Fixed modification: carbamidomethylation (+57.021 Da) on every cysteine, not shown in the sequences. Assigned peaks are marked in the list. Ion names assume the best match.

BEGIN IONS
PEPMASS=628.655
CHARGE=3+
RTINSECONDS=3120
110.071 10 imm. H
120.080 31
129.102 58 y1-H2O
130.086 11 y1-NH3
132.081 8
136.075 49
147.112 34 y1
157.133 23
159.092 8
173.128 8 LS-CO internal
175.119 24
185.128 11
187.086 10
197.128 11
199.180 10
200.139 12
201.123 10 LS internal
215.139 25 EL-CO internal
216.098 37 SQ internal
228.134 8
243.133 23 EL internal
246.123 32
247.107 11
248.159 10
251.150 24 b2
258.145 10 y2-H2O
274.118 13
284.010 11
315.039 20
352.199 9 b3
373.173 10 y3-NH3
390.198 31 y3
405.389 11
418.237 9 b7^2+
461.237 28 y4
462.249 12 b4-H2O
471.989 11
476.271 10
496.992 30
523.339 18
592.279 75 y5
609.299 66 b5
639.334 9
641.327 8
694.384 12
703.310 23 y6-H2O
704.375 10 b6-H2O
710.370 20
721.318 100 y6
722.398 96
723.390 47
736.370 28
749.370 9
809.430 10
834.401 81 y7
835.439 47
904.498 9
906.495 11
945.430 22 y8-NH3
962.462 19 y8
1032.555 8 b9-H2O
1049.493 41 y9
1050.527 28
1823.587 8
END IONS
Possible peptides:
- LHTQELLSQLEMANEK (high)
Molecular formula: C80H134N22O28S | Theoretical neutral mass: 1882.9459 Da | Matched intensity: 52% | Backbone bonds with an ion: 11 of 15 | Protein match: Sodium channel and clathrin linker 1 (SCLT1, Q96NL6) | Organism: Homo sapiens | Neutral mass: 1882.943 Da | Residues whose order the peaks leave open: L1-H2, Q4-E5, N14-E15

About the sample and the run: The analysed material came from Homo sapiens. The digestion used trypsin. Peptides were fragmented with HCD.